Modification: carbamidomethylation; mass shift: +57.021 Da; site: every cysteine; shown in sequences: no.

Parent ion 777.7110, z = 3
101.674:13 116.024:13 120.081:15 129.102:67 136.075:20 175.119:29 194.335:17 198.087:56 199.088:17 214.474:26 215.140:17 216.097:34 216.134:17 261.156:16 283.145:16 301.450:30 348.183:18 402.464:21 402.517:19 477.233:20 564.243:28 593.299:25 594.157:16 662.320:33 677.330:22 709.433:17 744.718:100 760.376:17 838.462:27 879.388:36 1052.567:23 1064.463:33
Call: KPEQLLEVDSQANSDLAGCEK
Probability correct: 0.90
Molecular formula: C96H159N27O38S | Matched intensity: 30% | Bond coverage: 7 of 20 | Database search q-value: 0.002 | Measured neutral mass: 2330.111 Da
Annotated peaks: y5 (564.24), y6 (677.33), y8 (879.39), y10 (1064.46), b6 (709.43), b7 (838.46), b9 (1052.57), y1-H2O (129.10)

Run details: Organism: Sus scrofa domesticus. Proteins were proteolysed with trypsin. Mass spectrometer: Q Exactive HF. Fragmentation method: HCD.